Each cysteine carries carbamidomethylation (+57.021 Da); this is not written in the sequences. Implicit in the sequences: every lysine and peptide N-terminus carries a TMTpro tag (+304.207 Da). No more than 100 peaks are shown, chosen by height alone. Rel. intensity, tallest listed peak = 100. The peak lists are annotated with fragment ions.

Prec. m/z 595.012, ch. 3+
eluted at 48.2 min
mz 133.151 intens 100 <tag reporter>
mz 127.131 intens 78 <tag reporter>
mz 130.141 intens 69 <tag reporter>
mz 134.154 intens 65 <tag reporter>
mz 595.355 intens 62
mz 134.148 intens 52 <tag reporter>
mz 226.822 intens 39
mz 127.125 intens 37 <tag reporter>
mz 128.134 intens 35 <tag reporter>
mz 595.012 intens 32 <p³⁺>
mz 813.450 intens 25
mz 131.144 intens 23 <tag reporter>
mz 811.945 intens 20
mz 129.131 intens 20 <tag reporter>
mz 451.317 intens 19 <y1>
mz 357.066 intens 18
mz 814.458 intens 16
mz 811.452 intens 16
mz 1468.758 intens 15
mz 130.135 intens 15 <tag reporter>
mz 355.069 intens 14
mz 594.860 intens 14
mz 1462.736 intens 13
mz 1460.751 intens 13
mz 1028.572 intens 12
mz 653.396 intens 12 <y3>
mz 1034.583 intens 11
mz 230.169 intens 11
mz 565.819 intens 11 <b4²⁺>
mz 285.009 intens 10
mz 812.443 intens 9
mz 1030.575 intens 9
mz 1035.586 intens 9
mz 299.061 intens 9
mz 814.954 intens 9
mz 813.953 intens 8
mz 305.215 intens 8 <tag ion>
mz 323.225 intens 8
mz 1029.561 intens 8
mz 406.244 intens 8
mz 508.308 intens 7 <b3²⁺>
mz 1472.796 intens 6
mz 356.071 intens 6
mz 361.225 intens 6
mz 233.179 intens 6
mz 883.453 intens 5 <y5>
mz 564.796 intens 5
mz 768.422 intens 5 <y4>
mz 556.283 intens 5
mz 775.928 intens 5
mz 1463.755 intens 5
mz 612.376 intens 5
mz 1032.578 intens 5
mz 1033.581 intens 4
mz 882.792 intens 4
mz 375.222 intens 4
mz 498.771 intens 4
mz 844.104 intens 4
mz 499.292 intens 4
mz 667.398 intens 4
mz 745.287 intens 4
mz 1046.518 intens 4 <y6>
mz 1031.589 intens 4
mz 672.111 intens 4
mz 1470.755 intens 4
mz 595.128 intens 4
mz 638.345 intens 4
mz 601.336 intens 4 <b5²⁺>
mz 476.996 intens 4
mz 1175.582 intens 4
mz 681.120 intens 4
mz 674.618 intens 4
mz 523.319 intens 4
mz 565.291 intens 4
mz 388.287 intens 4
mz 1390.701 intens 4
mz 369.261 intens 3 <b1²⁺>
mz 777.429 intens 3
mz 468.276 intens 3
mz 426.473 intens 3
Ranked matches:
#1 KYDDAMK, confident, 99%
Formula: C61[13C]21H134N12[15N]6O22S; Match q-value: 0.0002; Precursor neutral mass: 1782.014 Da; Stretches of unproven order: none

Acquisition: Protein cleavage by trypsin. Which instrument? Orbitrap Fusion Lumos.